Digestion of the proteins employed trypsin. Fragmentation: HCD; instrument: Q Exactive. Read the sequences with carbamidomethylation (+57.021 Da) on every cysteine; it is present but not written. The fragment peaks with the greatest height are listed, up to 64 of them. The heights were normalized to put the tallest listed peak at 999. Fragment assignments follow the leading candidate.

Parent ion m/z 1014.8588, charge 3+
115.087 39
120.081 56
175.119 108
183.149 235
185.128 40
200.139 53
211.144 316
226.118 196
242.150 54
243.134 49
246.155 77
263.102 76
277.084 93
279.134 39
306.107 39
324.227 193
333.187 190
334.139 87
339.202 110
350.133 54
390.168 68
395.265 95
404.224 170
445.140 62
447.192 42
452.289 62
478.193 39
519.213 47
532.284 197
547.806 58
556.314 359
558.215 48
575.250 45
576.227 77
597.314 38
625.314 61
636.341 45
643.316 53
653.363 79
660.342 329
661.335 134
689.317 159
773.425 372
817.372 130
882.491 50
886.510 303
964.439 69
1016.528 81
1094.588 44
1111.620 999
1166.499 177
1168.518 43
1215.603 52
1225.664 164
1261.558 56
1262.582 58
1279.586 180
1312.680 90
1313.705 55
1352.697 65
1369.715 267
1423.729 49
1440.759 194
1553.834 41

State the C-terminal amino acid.
Arginine, R.

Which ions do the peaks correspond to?
1111.620 → y(10)
773.425 → y(7)
556.314 → y(10)^2+
660.342 → y(6)
211.144 → internal IP
886.510 → y(8)
1369.715 → y(13)
183.149 → internal IP-CO
532.284 → y(5)
226.118 → internal PQ
1440.759 → y(14)
324.227 → internal IPL
333.187 → y(3)
1279.586 → b(11)
1166.499 → b(10)
404.224 → y(4)
1225.664 → y(11)
689.317 → b(6)
817.372 → b(7)
339.202 → internal PQL
175.119 → y(1)
395.265 → internal PLLA
277.084 → internal EM(+15.99)
576.227 → b(5)
246.155 → y(2)
964.439 → b(8)
390.168 → b(3)
1352.697 → y(13)-NH3
452.289 → internal PQLL
625.314 → b(6)-CH4SO
547.806 → y(10)-NH3^2+
120.081 → Imm-F
242.150 → internal LQ
350.133 → internal FSD
643.316 → y(6)-NH3
882.491 → y(17)^2+
243.134 → b(2)
1423.729 → y(14)-NH3
519.213 → b(4)
1094.588 → y(10)-NH3
447.192 → internal M(+15.99)EGL
1553.834 → y(15)
185.128 → internal LA
478.193 → internal QFSD

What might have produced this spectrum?
* LEM(+15.99)EGLQFSDIPLLAGSNPQLLQQASAR 99%